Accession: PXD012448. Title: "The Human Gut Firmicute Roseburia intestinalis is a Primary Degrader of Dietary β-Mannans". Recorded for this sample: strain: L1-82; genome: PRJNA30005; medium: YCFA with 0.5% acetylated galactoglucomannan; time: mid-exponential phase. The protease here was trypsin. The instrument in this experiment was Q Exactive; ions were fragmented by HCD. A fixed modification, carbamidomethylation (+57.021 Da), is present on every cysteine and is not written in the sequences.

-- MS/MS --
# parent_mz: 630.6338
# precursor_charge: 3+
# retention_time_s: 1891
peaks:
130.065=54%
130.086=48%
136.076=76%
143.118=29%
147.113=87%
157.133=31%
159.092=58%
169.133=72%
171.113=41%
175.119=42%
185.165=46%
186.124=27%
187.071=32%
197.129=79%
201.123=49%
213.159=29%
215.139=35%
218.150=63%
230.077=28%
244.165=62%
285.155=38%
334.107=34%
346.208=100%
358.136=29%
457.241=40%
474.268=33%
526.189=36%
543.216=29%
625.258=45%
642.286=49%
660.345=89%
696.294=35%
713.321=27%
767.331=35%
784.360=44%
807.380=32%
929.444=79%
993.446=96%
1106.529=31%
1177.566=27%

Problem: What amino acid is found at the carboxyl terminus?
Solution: Lysine, symbol K.

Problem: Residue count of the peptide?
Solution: Number of residues: 19.

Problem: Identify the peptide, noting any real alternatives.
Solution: AGNDANVAALGEM(ox)WQGAAK
Estimated probability: 99%

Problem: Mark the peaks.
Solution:
ion	m/z
y1-NH3	130.086
internal VA-CO	143.118
y1	147.113
imm(W)	159.092
internal VA	171.113
internal DA	187.071
y2-NH3	201.123
y2	218.150
internal ND	230.077
internal ANV	285.155
internal GEM(ox)	334.107
y4	346.208
b4	358.136
y5-NH3	457.241
y5	474.268
b6-NH3	526.189
b6	543.216
b7-NH3	625.258
b7	642.286
y6	660.345
b8-NH3	696.294
b8	713.321
b9-NH3	767.331
b9	784.360
y7	807.380
y9-CH4SO	929.444
y9	993.446
y10	1106.529
y11	1177.566

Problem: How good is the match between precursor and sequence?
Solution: Calculated m/z 630.6319 implies an error of +3.1 ppm.